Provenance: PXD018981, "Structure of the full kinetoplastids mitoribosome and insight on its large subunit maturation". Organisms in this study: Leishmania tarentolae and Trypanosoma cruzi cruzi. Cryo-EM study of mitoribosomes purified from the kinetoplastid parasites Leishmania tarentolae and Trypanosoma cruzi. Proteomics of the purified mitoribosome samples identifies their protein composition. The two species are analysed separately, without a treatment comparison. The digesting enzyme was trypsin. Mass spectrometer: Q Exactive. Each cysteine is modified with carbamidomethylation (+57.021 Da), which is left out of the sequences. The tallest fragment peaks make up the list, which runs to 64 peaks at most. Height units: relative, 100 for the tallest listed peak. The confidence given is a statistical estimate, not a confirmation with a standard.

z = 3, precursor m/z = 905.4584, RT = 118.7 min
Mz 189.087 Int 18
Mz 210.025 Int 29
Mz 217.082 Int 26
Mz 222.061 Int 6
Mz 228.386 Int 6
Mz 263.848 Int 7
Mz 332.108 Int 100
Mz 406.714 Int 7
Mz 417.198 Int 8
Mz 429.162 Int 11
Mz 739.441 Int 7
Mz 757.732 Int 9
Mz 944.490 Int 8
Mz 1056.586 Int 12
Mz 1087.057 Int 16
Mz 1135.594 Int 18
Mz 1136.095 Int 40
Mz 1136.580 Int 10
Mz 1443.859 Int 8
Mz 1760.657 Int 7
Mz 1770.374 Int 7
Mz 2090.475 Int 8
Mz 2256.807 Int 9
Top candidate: SEDLPPPSLNAERHDLGLEMQLPR, probability 0.60
Measured neutral mass: 2713.353 Da
Identified fragments:
189.087: a2
217.082: b2
332.108: b3
1056.586: y9
1087.057: y19^2
1135.594: y20^2
1136.095: y20^2 13C